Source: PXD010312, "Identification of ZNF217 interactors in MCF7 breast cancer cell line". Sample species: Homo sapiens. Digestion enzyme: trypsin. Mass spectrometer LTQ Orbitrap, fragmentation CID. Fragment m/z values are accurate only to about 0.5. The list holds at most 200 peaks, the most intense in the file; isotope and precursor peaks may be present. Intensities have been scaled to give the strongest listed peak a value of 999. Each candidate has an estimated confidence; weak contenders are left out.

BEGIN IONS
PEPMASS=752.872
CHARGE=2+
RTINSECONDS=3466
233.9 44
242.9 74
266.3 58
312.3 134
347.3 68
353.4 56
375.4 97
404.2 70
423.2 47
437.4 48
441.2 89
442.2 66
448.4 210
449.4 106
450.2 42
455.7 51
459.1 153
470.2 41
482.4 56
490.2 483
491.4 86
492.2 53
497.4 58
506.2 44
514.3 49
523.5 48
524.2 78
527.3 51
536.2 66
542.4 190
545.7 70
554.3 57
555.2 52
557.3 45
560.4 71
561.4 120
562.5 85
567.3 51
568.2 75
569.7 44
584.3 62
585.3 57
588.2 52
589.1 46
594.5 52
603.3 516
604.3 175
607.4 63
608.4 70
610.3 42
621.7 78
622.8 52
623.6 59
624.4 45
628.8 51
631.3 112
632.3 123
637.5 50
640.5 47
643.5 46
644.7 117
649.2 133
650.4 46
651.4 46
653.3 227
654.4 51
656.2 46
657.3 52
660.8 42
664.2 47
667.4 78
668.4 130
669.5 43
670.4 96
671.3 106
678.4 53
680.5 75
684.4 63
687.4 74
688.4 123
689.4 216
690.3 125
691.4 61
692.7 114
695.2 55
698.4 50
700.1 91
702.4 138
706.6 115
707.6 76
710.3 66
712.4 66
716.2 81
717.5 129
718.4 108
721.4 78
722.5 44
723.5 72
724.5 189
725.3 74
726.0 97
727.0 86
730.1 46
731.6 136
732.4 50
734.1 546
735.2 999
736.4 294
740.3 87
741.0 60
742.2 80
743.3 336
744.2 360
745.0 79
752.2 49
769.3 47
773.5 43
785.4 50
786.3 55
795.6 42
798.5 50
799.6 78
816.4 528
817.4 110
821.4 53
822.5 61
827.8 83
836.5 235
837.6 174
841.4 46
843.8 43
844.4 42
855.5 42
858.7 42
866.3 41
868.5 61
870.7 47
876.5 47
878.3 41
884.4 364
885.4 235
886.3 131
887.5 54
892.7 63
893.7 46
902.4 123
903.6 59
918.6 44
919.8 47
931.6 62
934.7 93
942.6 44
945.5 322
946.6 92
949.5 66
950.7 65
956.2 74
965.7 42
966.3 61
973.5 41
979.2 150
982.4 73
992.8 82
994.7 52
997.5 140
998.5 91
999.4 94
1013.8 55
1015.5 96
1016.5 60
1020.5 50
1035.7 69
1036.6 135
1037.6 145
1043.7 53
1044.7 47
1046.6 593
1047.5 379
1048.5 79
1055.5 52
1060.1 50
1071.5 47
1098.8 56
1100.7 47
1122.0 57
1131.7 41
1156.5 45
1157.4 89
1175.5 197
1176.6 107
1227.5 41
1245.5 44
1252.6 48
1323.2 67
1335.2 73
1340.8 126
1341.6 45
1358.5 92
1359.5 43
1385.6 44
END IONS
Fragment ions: y9 (1046.6); y7 (816.4); y5 (603.3); y4 (490.2); y9+i (1047.5); b8-H2O (884.4); precursor-H2O^2 (744.2); y8 (945.5); b8-H2O+i (885.4); b6 (689.4); y10 (1175.5); y5+i (604.3); b4 (459.1); b9-H2O (997.5); y6 (702.4); b6+i (690.3); b8 (902.4); y12^2 (688.4); y7+i (817.4); y10+i (1176.6); b6-H2O (671.3); b9 (1015.5); y8+i (946.6); b9-H2O+i (998.5); b4-H2O (441.2); y4+i (491.4); y6-H2O (684.4); b9+i (1016.5); b8+i (903.6); b7-NH3 (786.3); b11 (1245.5); b11-H2O (1227.5)
Peptide call: ESLETENVLDDIK (prob. 99%)
Modified residues: none
Formula: C63H105N15O27
Monoisotopic mass: 1503.7304 Da
Intensity explained: 31%
Backbone bonds with an ion: 9 of 12
Protein match: DNA endonuclease RBBP8 (RBBP8, Q99708)
Protein positions: 592-604
Taxon: Homo sapiens
Neutral mass: 1503.729 Da